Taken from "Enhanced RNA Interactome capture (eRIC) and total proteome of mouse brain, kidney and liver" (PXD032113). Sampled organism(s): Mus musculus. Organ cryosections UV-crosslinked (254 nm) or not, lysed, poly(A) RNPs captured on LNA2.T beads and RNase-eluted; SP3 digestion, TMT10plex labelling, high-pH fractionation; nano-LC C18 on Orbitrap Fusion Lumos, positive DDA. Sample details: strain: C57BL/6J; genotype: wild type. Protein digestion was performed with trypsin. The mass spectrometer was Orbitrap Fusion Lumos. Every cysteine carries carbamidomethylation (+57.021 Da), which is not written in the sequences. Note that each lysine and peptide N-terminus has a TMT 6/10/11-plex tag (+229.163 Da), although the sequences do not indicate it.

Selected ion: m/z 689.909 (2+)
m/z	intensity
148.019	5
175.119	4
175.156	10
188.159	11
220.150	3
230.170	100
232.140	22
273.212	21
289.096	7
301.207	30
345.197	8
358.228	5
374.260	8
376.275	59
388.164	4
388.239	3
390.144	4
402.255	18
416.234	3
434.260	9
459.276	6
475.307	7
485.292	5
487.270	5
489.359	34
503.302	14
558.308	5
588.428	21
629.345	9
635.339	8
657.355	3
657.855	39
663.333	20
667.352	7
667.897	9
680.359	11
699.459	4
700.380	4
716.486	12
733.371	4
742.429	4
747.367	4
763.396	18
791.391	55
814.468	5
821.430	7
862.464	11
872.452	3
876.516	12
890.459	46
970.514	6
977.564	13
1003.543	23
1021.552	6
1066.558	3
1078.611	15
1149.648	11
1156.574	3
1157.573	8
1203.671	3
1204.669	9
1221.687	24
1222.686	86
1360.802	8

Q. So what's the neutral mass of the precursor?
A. 1377.803 Da [(m/z − 1.00728) × 2].

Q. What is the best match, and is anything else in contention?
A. ATTCQVIK (high)

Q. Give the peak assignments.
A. whole tag = 230.17, a1 = 273.21, int CQ = 289.10, b1 = 301.21, a2 = 374.26, y1 = 376.28, int CQV = 388.16, int TCQ = 390.14, b2 = 402.26, a3 = 475.31, b3-H2O = 485.29, y2 = 489.36, b3 = 503.30, y3 = 588.43, a4 = 635.34, b4 = 663.33, y4-NH3 = 699.46, y4 = 716.49, a5 = 763.40, b5 = 791.39, a6 = 862.46, b6-H2O = 872.45, y5 = 876.52, b6 = 890.46, y6 = 977.56, b7 = 1003.54, y7 = 1078.61

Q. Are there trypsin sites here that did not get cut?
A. None were missed.

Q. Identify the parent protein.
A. A-kinase anchor protein 12 (Akap12, Q9WTQ5), residues 1110 to 1117.

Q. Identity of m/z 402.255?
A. m/z: 402.255 | Ion: b2 | Description: the first 2 residues (AT), charge 1+